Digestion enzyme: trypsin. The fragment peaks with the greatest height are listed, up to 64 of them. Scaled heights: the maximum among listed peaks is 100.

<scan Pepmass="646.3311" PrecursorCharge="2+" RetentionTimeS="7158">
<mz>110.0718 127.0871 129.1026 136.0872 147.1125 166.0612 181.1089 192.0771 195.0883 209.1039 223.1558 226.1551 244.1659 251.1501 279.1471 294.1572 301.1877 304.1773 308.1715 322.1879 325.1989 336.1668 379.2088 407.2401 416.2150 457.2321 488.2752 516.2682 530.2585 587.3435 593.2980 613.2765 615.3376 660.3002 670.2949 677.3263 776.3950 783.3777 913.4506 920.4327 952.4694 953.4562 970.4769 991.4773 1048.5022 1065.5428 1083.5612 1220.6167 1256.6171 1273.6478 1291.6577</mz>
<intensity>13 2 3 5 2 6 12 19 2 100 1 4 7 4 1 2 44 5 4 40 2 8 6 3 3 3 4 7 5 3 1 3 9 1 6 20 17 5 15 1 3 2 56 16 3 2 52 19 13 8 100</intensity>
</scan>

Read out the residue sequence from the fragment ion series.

The precursor appears at m/z 646.3311 with charge 2+; its neutral mass is 1290.648 Da.

The y series is read from the C-terminus and starts from water plus a proton (19.018):
y1 147.1125: +128.0947 = K
y2 244.1659: +97.0534 = P
y3 301.1877: +57.0218 = G
y4 416.2150: +115.0273 = D
y5 530.2585: +114.0435 = N
y6 677.3263: +147.0678 = F
y7 776.3950: +99.0687 = V
y8 913.4506: +137.0556 = H
y9 970.4769: +57.0263 = G
y10 1083.5612: +113.0843 = L/I
y11 1220.6167: +137.0555 = H
The whole peptide (MH+) lies 71.04 above the last y ion, matching A

In the b series, reading runs from the N-terminus and begins at a proton (1.007):
b2 209.1039: +208.0966 = perhaps A + H (order unknown)
b3 322.1879: +113.0840 = L/I
b4 379.2088: +57.0209 = G
b5 516.2682: +137.0594 = H
b6 615.3376: +99.0694 = V
b 991.4773: +376.1397 = a stretch that the mass alone does not identify
b 1048.5022: +57.0249 = G
Gap between the last b ion and the whole peptide (MH+, less water): 225.14 = perhaps K + P (order unknown)

The match is the peptide AHLGHVFNDGPK. Its calculated mass is 1290.647 Da. The mass differences alone cannot distinguish L from I.

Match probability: 99%
Peak labels:
110.0718 → immonium H
129.1026 → y1-H2O
147.1125 → y1
181.1089 → a2
195.0883 → internal GH
209.1039 → b2
223.1558 → internal HL-CO
226.1551 → y2-H2O
244.1659 → y2
251.1501 → internal HL
294.1572 → internal GHV
301.1877 → y3
304.1773 → b3-H2O
308.1715 → b6^2+
322.1879 → b3
379.2088 → b4
407.2401 → internal LGHV
416.2150 → y4
457.2321 → y8^2+
488.2752 → a5
516.2682 → b5
530.2585 → y5
587.3435 → a6
615.3376 → b6
660.3002 → y6-NH3
677.3263 → y6
776.3950 → y7
913.4506 → y8
952.4694 → y9-H2O
953.4562 → y9-NH3
970.4769 → y9
991.4773 → b9
1048.5022 → b10
1065.5428 → y10-H2O
1083.5612 → y10
1220.6167 → y11
1291.6577 → p